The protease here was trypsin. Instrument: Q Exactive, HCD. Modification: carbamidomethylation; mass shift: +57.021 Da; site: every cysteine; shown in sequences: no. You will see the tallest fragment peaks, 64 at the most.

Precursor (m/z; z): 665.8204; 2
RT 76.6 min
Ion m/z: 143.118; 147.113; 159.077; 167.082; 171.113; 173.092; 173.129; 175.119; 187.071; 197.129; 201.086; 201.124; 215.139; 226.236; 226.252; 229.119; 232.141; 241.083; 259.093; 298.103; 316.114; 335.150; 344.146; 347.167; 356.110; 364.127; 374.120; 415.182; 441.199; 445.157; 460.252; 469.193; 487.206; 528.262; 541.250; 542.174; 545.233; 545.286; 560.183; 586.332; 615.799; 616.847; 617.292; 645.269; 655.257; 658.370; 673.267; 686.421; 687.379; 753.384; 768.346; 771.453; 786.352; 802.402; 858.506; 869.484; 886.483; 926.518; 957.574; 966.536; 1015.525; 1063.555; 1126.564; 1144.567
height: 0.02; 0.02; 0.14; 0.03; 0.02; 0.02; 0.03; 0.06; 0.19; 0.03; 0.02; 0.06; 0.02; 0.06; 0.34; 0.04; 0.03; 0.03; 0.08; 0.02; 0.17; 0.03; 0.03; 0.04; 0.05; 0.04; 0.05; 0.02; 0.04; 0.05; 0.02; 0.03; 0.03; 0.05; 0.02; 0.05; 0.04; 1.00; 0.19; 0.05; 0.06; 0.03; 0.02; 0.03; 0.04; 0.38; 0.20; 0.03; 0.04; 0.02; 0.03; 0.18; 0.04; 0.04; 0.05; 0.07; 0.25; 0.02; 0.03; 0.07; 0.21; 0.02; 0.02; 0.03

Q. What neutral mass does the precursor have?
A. It comes to 1329.626 Da, via (m/z − 1.00728) × 2.

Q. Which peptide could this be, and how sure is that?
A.
  DAEEDIIPICR (0.99)

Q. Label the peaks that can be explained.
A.
545.286 y_4+
658.370 y_5+
886.483 y_7+
1015.525 y_8+
673.267 b_6+
187.071 b_2+
560.183 b_5+
771.453 y_6+
316.114 b_3+
159.077 a_2+
259.093 internal-EE
201.124 internal-DI-CO
175.119 y_1+
542.174 b_5-H2O+
445.157 b_4+
374.120 internal-EED
356.110 internal-EED-H2O
528.262 y_4-NH3+
786.352 b_7+
229.119 internal-DI
655.257 b_6-H2O+
335.150 y_2+
1144.567 y_9+
241.083 internal-EE-H2O
645.269 a_6+
768.346 b_7-H2O+
487.206 internal-EEDI
201.086 internal-AE
173.092 internal-AE-CO
1126.564 y_9-H2O+
298.103 b_3-H2O+